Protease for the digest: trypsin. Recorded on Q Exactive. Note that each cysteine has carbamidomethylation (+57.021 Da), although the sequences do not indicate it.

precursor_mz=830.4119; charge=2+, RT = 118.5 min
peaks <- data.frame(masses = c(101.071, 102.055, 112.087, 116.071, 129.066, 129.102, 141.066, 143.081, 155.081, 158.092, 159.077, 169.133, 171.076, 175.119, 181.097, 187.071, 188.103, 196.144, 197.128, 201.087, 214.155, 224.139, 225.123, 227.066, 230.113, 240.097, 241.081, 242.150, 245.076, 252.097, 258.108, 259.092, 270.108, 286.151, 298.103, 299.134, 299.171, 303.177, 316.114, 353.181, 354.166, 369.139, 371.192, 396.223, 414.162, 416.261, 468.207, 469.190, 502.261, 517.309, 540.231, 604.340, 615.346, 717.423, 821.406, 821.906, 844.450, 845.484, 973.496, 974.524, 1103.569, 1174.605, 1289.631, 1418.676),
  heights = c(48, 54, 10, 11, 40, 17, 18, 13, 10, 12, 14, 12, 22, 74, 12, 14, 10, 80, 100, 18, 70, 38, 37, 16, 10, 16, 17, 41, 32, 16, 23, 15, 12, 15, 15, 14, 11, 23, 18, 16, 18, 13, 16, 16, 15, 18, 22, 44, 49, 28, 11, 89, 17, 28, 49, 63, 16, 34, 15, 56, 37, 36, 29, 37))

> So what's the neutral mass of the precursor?
1658.809 Da [(m/z − 1.00728) × 2].

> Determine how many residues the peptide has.
Length: 14 residues.

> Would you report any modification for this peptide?
None to report.

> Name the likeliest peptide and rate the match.
QLEDAEEQISTLQR (prob. 99%)

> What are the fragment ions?
175.119 = y1; 303.177 = y2; 416.261 = y3; 517.309 = y4; 604.340 = y5; 717.423 = y6; 845.484 = y7; 974.524 = y8; 1103.569 = y9; 1174.605 = y10; 1289.631 = y11; 1418.676 = y12; 242.150 = b2; 371.192 = b3; 158.092 = y1-NH3; 286.151 = y2-NH3; 224.139 = b2-H2O; 225.123 = b2-NH3; 353.181 = b3-H2O; 354.166 = b3-NH3; 468.207 = b4-H2O; 469.190 = b4-NH3; 540.231 = b5-NH3; 101.071 = a1; 214.155 = a2; 821.406 = precursor-H2O++; 821.906 = precursor-NH3++; 159.077 = int(DA-CO); 187.071 = int(DA); 201.087 = int(AE); 227.066 = int(ED-H2O); 230.113 = int(EQ-CO); 240.097 = int(EQ-H2O); 241.081 = int(EE-H2O); 245.076 = int(ED); 258.108 = int(EQ); 259.092 = int(EE); 298.103 = int(EDA-H2O); 316.114 = int(EDA); 102.055 = imm E; 112.087 = imm R-NH3

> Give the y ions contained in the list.
y1, y2, y3, y4, y5, y6, y7, y8, y9, y10, y11 and y12.

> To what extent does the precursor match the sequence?
Calculation gives m/z 830.4128, hence an error of -1.1 ppm.